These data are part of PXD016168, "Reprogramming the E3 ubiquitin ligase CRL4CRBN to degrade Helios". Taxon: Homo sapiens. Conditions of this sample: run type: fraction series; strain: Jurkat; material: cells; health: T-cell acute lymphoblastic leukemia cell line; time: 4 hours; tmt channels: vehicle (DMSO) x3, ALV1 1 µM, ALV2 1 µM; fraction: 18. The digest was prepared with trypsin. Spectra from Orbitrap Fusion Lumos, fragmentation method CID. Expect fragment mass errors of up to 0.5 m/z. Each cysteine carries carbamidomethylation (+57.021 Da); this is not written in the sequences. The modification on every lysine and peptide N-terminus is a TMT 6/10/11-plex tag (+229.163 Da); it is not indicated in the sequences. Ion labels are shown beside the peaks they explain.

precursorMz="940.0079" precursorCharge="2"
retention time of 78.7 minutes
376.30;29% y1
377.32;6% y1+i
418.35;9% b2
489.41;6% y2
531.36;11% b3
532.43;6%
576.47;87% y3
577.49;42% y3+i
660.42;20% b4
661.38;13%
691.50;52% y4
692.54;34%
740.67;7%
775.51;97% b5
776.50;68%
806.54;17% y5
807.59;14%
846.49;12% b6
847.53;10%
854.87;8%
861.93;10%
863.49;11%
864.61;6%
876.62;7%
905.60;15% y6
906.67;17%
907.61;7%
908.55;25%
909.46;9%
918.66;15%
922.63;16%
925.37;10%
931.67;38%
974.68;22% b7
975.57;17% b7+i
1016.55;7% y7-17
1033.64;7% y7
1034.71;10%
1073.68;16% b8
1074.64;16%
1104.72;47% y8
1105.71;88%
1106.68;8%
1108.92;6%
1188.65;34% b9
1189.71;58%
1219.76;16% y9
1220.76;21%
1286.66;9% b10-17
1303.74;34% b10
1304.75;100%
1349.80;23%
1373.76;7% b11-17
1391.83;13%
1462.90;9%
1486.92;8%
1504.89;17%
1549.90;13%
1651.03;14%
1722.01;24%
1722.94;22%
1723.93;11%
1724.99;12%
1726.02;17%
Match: TSLEDAQVDDSIK
Reliability: 99%
Modified residues: only the fixed ones | Chemical formula: C74[13C]8H137N17[15N]2O30 | Error: +1.3 ppm | Share of listed intensity explained: 43% | Bond coverage: 11 of 12 | Protein match: Zinc finger protein 106 (ZNF106, Q9H2Y7) | Protein positions: 672-684 | Observed mass: 1878.001 Da